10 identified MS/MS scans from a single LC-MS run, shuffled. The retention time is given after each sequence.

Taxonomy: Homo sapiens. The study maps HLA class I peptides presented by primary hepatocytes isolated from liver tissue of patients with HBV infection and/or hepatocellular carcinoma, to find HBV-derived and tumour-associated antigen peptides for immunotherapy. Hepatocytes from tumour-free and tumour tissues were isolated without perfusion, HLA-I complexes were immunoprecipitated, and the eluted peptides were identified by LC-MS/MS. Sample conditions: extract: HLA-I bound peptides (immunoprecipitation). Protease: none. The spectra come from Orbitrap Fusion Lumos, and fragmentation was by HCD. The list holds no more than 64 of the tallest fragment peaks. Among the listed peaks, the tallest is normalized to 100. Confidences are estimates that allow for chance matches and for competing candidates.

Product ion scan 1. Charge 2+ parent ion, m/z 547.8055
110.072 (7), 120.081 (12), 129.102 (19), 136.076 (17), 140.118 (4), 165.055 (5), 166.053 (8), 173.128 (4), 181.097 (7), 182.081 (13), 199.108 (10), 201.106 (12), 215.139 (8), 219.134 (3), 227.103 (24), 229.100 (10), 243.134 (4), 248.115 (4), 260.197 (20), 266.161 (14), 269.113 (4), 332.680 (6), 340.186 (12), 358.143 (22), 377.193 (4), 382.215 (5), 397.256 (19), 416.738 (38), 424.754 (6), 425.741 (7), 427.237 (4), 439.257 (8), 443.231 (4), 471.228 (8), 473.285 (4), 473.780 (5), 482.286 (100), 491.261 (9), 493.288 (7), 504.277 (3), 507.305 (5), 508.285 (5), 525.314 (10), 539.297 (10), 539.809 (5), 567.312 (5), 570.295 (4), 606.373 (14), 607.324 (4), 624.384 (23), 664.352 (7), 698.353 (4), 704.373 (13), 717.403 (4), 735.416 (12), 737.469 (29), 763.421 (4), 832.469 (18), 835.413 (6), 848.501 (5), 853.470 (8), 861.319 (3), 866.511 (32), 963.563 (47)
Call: MPELVQHKL (confidence 0.99)
Marked peaks:
H immonium	110.07
int PE-CO	199.11
a2+	201.11
int EL-CO	215.14
int PE	227.10
b2+	229.10
int EL	243.13
y2+	260.20
int HK	266.16
int PEL	340.19
b3+	358.14
y3+	397.26
y7-H2O++	424.75
int PELV	439.26
a4+	443.23
b4+	471.23
y8-H2O++	473.29
y8++	482.29
int VQHK	493.29
y4-H2O+	507.31
y4-NH3+	508.29
y4+	525.31
prec-NH3++	539.30
int PELVQ	567.31
b5+	570.30
y5+	624.38
b6+	698.35
int PELVQH	704.37
y6+	737.47
b7+	835.41
y7-H2O+	848.50
y7+	866.51
y8+	963.56
Elution time: 47.9 minutes

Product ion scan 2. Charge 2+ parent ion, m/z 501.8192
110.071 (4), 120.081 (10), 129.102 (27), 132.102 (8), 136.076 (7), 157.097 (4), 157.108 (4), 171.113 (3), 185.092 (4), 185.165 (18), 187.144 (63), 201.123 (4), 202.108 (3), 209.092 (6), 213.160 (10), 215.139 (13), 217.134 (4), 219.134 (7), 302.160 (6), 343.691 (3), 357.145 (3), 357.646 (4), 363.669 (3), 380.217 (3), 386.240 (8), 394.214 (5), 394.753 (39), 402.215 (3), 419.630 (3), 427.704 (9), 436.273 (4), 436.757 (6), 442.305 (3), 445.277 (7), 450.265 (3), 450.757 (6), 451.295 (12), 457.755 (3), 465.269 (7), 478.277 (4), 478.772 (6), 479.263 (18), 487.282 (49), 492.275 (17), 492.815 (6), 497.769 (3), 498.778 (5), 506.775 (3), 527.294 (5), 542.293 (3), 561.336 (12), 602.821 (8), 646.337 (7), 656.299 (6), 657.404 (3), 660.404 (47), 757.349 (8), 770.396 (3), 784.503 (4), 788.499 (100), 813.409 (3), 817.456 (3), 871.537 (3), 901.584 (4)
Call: TLKVRVSSL (confidence 0.99)
Marked peaks:
y1+	132.10
a2+	187.14
y2-H2O+	201.12
b2+	215.14
y2+	219.13
y7-NH3++	386.24
y7++	394.75
b8++	436.27
b4+	442.31
y8++	451.30
prec-H2O++	492.82
y5+	561.34
y6+	660.40
b7+	784.50
y7+	788.50
b8+	871.54
y8+	901.58
Elution time: 45.7 minutes

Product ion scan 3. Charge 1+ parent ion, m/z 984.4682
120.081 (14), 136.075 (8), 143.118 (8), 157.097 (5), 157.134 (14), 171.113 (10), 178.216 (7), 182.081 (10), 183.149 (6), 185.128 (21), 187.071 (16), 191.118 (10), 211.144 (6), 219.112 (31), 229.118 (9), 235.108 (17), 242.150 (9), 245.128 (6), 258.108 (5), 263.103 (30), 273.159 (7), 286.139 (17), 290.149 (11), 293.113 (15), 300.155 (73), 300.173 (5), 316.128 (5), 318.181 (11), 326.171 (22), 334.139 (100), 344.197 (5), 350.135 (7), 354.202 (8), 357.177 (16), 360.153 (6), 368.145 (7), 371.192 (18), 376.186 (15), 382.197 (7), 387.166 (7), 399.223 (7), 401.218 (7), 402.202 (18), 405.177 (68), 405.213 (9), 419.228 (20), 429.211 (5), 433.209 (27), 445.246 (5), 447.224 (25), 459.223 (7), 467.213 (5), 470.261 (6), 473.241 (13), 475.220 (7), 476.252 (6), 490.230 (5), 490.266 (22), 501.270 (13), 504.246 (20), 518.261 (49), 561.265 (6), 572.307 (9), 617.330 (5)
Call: ALDFAVGEY (confidence 0.98)
Marked peaks:
F immonium	120.08
Y immonium	136.08
a2+	157.13
y1+	182.08
b2+	185.13
int VGE	286.14
y2-H2O+	293.11
b3+	300.16
int FAV	318.18
int DFA	334.14
y3-H2O+	350.14
int AVGE	357.18
y3+	368.15
int LDF	376.19
a4+	419.23
b4-H2O+	429.21
int DFAV	433.21
b4+	447.22
y4+	467.21
a5+	490.27
b5+	518.26
b6+	617.33
Elution time: 76.7 minutes

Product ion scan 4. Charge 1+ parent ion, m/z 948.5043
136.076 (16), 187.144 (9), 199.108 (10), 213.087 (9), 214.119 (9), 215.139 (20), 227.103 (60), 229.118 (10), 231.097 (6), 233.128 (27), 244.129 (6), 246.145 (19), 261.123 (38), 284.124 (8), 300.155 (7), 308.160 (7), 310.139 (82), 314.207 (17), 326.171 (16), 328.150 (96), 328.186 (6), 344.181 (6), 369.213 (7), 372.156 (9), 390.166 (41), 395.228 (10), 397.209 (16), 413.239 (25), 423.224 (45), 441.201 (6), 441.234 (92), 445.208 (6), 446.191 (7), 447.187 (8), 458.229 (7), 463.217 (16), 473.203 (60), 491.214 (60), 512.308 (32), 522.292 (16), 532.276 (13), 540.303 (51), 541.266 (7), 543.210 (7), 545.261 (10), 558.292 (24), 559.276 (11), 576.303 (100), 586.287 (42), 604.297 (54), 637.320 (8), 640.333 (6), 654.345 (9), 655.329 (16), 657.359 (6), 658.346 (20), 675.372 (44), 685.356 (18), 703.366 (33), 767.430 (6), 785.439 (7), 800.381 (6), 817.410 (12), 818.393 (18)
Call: YPETLVNL (confidence 0.99)
Marked peaks:
Y immonium	136.08
a2+	233.13
y2+	246.15
b2+	261.12
int PET-H2O	310.14
int TLV	314.21
int ETL-H2O	326.17
int PET	328.15
int ETL	344.18
b3+	390.17
int PETL	441.23
a4+	463.22
b4-H2O+	473.20
b4+	491.21
int PETLV	540.30
a5+	576.30
b5-H2O+	586.29
b5+	604.30
int PETLVN	654.35
a6+	675.37
b6-H2O+	685.36
b6+	703.37
y7-H2O+	767.43
y7+	785.44
b7-NH3+	800.38
b7+	817.41
Elution time: 76.0 minutes

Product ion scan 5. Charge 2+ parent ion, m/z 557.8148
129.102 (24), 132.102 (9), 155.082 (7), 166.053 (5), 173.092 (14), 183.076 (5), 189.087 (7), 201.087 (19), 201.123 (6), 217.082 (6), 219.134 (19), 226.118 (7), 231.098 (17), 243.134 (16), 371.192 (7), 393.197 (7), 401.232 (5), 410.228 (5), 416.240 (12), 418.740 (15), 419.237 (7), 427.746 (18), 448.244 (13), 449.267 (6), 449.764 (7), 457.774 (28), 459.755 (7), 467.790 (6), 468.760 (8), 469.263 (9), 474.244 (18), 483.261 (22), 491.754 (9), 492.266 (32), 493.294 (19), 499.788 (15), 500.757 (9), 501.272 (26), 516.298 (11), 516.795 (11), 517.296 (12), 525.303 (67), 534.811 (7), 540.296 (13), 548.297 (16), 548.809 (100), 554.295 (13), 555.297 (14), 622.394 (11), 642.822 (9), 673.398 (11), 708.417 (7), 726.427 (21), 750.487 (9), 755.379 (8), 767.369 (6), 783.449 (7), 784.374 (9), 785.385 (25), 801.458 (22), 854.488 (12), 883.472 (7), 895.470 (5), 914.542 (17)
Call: EALQRKQEL (confidence 0.99)
Marked peaks:
y1+	132.10
a2+	173.09
b2-H2O+	183.08
b2+	201.09
y2-H2O+	243.13
y3-H2O+	371.19
y6++	401.23
b7-H2O++	418.74
b7-NH3++	419.24
b7++	427.75
y7++	457.77
b8-H2O++	483.26
b8++	492.27
y8++	493.29
y4+	517.30
prec-H2O++	548.81
y5+	673.40
b6-H2O+	708.42
b6+	726.43
y6-H2O+	783.45
y6+	801.46
b7+	854.49
y7+	914.54
Elution time: 28.1 minutes

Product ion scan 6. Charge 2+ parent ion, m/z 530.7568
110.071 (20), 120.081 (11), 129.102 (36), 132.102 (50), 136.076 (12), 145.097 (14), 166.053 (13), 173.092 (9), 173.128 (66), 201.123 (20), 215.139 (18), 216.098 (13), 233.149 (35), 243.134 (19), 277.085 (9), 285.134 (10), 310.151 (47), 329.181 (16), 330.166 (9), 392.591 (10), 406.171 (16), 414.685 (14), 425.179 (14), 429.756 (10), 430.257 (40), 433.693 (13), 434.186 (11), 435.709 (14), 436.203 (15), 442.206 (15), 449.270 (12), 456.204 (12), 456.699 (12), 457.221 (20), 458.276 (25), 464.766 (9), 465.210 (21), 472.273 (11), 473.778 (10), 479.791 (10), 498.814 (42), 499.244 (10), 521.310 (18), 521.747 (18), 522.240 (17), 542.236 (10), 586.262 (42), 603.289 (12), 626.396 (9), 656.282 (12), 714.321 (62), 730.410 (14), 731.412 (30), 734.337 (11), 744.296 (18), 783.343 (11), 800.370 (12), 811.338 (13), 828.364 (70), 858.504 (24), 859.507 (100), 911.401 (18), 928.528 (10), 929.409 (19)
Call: TAHFEQNTL (confidence 0.99)
Marked peaks:
H immonium	110.07
F immonium	120.08
y1+	132.10
a2+	145.10
b2+	173.09
y2-H2O+	215.14
int NT	216.10
y2+	233.15
int HF	285.13
b3+	310.15
y3-H2O+	329.18
y3-NH3+	330.17
b7-NH3++	406.17
b7++	414.69
y7-H2O++	435.71
y7-NH3++	436.20
b8-H2O++	456.20
b8-NH3++	456.70
b4+	457.22
b8++	465.21
prec-H2O++	521.75
prec-NH3++	522.24
int HFEQ	542.24
b5+	586.26
b6+	714.32
y6-NH3+	734.34
a7+	800.37
b7-NH3+	811.34
b7+	828.36
b8-H2O+	911.40
b8+	929.41
Elution time: 41.9 minutes

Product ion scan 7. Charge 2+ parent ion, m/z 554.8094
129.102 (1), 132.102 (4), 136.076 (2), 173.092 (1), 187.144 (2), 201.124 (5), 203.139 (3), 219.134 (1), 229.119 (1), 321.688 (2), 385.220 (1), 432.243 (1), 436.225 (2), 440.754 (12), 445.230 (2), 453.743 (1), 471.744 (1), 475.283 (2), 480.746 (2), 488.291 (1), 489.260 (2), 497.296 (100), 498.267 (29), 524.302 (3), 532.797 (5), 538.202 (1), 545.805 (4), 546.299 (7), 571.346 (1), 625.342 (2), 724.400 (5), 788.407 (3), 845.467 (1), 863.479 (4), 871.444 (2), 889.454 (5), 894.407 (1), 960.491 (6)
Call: DLRTRYTAL (confidence 0.99)
Marked peaks:
y1+	132.10
Y immonium	136.08
int TA	173.09
a2+	201.12
y2+	203.14
b2+	229.12
b5++	321.69
b3+	385.22
y7-NH3++	432.24
y7++	440.75
b7-NH3++	445.23
b7++	453.74
b8-NH3++	480.75
y8-H2O++	488.29
b8++	489.26
y8++	497.30
prec-H2O++	545.81
prec-NH3++	546.30
b5-NH3+	625.34
y6+	724.40
b6-NH3+	788.41
y7-NH3+	863.48
b7-NH3+	889.45
b8-NH3+	960.49
Elution time: 48.6 minutes

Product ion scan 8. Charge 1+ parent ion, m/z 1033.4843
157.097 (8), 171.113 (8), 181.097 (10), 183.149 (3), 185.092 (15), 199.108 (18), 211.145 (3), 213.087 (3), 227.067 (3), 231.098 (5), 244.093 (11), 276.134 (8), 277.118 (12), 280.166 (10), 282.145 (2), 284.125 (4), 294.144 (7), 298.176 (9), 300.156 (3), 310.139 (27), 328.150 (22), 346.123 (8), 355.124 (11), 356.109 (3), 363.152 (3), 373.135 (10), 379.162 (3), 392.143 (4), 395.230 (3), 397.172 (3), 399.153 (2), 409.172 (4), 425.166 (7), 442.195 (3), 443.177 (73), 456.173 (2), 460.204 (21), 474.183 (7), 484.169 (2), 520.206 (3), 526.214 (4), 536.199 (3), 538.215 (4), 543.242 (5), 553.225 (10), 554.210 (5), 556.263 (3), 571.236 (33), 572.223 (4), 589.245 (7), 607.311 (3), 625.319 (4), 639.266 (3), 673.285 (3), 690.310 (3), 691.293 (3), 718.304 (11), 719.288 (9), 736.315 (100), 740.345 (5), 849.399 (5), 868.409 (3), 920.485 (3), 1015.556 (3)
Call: SPIPTEDQF (confidence 0.99)
Marked peaks:
a2+	157.10
b2+	185.09
y2-H2O+	276.13
y2+	294.14
b3+	298.18
int PTE-H2O	310.14
int PTE	328.15
int TED	346.12
int EDQ-H2O	355.12
int EDQ	373.14
b4+	395.23
y3+	409.17
int PTED	443.18
int TEDQ	474.18
y4-H2O+	520.21
y4+	538.22
int PTEDQ	571.24
b6-H2O+	607.31
b6+	625.32
y5+	639.27
y6-H2O+	718.30
y6-NH3+	719.29
y6+	736.32
b7+	740.35
y7+	849.40
b8+	868.41
Elution time: 61.2 minutes

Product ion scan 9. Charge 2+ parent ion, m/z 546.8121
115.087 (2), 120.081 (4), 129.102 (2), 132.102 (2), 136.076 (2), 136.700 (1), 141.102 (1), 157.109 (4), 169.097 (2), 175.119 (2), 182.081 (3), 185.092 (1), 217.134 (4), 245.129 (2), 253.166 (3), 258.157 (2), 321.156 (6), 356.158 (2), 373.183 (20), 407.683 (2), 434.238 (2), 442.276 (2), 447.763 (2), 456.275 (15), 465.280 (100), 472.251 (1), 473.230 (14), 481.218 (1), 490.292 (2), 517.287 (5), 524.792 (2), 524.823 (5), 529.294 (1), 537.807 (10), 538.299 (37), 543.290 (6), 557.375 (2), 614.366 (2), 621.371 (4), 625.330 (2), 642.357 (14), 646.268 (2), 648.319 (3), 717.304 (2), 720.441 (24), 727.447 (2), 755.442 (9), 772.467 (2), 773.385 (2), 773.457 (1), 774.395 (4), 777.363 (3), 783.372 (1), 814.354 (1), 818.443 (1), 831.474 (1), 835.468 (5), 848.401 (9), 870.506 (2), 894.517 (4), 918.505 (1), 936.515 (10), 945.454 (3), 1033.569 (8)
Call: RTDVAVLRY (confidence 0.99)
Marked peaks:
Y immonium	136.08
y1+	182.08
b2+	258.16
y2-NH3+	321.16
b3-NH3+	356.16
b3+	373.18
y3-NH3+	434.24
b8-NH3++	447.76
b8++	456.28
b4+	472.25
prec-H2O++	537.81
prec-NH3++	538.30
b5+	543.29
a6+	614.37
y5+	621.37
b6-NH3+	625.33
b6+	642.36
y6+	720.44
a7+	727.45
b7+	755.44
y7-NH3+	818.44
y7+	835.47
b8-NH3+	894.52
y8-H2O+	918.51
y8+	936.52
Apparently also in the isolation window: FPAESDKDAL, 2+, precursor 546.76. Ions: y1+ 132.10, b2+ 245.13, y6+ 648.32, y7+ 777.36, y8+ 848.40, y9+ 945.45
Elution time: 46.7 minutes

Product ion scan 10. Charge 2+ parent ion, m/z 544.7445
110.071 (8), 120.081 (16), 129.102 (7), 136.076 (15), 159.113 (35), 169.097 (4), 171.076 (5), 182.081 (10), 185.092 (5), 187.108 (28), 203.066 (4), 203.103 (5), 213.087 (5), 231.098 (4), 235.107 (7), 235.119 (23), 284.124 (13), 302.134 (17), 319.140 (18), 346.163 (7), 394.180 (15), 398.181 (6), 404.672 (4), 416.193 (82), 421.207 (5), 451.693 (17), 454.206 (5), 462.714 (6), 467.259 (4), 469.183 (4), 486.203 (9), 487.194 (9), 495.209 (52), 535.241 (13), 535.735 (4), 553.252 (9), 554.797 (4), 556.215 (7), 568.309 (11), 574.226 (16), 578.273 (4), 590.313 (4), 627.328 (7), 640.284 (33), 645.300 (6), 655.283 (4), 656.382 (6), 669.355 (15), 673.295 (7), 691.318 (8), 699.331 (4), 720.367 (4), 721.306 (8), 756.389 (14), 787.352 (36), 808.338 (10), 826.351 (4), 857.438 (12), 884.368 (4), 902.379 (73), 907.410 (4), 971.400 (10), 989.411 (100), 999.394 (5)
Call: VSDFSHPHY (confidence 0.99)
Marked peaks:
H immonium	110.07
F immonium	120.08
Y immonium	136.08
a2+	159.11
b2-H2O+	169.10
y1+	182.08
b2+	187.11
int SD	203.07
int FS	235.11
int HP	235.12
b3-H2O+	284.12
b3+	302.13
y2+	319.14
y6++	394.18
y3-H2O+	398.18
y3+	416.19
y7++	451.69
b8++	454.21
y8-H2O++	486.20
int DFSH	487.19
y8++	495.21
y4-H2O+	535.24
prec-H2O++	535.74
y4+	553.25
y5+	640.28
a6+	645.30
b6-H2O+	655.28
b6+	673.30
y6+	787.35
y7-H2O+	884.37
y7+	902.38
b8+	907.41
y8-H2O+	971.40
y8+	989.41
Elution time: 37.3 minutes